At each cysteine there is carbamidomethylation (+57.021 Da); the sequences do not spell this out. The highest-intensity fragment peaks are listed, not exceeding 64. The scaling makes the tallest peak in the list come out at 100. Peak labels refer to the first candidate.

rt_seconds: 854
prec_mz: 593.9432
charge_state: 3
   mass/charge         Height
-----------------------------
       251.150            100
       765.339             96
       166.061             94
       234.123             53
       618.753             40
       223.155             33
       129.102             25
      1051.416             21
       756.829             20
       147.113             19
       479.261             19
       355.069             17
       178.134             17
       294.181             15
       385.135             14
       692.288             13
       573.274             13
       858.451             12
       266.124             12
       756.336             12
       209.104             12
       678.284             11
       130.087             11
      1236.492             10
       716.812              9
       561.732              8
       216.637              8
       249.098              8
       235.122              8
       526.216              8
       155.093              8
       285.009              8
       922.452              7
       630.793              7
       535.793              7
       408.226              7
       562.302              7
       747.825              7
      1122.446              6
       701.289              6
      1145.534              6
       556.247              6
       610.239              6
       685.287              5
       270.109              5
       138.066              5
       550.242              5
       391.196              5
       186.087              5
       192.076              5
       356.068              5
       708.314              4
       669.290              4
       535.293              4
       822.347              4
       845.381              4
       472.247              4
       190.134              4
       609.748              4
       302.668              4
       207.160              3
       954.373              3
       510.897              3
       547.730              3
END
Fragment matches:
- 147.113: y1
- 294.181: y2
- 408.226: y3
- 479.261: y4
- 845.381: y7
- 1145.534: y10
- 573.274: y10²⁺
- 630.793: y11²⁺
- 716.812: y13²⁺
- 765.339: y14²⁺
- 556.247: y15³⁺
- 251.150: b2
- 129.102: y1-H2O
- 130.087: y1-NH3
- 391.196: y3-NH3
- 756.336: y14-H2O²⁺
- 756.829: y14-NH3²⁺
- 678.284: b13-NH3²⁺
- 223.155: a2
- 186.087: int(AN)
- 270.109: int(PGD)
- 385.135: int(PGDD)
Rank 1: IHPGDDSGRHNDANFK
How sure: 99%
Modifications: none; Chemical formula: C74H110N26O26; Theoretical neutral mass: 1778.8085 Da; Precursor mass error: -0.4 ppm; Explained intensity: 48%; Backbone bonds with an ion: 10 of 15; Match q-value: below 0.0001; Protein: T-complex protein 1 subunit beta (EmuJ_000702700, A0A068Y3Z8); Residues: 222-237; Order taken from the database: G4-D5, S7-R9, H10-D12

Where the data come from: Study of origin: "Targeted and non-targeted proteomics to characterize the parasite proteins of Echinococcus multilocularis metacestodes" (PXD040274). Material from Echinococcus multilocularis was analysed. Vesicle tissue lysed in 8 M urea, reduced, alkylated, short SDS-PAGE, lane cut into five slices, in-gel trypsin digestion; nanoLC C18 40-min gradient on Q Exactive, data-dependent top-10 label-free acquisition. Recorded for this sample: material: metacestode vesicle tissue; method: nanoLC C18, Q Exactive, data-dependent label-free. Enzyme used for proteolysis: trypsin. Fragmentation technique: HCD.